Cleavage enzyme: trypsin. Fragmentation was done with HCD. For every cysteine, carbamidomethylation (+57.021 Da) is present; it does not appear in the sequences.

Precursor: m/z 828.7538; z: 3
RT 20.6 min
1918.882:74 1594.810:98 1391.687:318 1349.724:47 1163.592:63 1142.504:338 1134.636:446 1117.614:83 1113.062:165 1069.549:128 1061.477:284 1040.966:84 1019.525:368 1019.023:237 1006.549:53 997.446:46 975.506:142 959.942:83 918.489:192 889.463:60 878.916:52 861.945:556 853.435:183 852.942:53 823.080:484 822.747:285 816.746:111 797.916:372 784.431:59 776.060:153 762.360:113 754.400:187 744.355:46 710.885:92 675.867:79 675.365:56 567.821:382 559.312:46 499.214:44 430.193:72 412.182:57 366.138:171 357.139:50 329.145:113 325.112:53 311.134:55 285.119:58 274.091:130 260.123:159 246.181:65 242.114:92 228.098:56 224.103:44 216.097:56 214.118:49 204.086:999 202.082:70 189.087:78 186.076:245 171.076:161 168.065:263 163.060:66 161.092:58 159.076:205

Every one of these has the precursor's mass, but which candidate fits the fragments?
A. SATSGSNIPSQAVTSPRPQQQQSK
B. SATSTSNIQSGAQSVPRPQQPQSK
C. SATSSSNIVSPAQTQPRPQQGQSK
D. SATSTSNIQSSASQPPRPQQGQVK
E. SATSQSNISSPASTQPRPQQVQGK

D
For the b and y ions, the match counts are 5 for A, 13 for B, 5 for C, 19 for D and 7 for E.

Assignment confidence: 99%
What each peak is:
246.181  y2
784.431  y7
1134.636  y10
567.821  y10^2
1349.724  y12
675.365  y12^2
710.885  y13^2
754.400  y14^2
797.916  y15^2
861.945  y16^2
918.489  y17^2
975.506  y18^2
1019.023  y19^2
1069.549  y20^2
1113.062  y21^2
1163.592  y22^2
776.060  y22^3
159.076  b2
260.123  b3
762.360  b8
1117.614  y10-17
852.942  y16-18^2
853.435  y16-17^2
242.114  b3-18
329.145  b4-18
430.193  b5-18
744.355  b8-18
822.747  precursor-18^3
823.080  precursor-17^3
161.092  int. TS-28
171.076  int. TS-18
189.087  int. TS
202.082  int. SN
216.097  int. QS
675.867  y12^2 M+1
1019.525  y19^2 M+1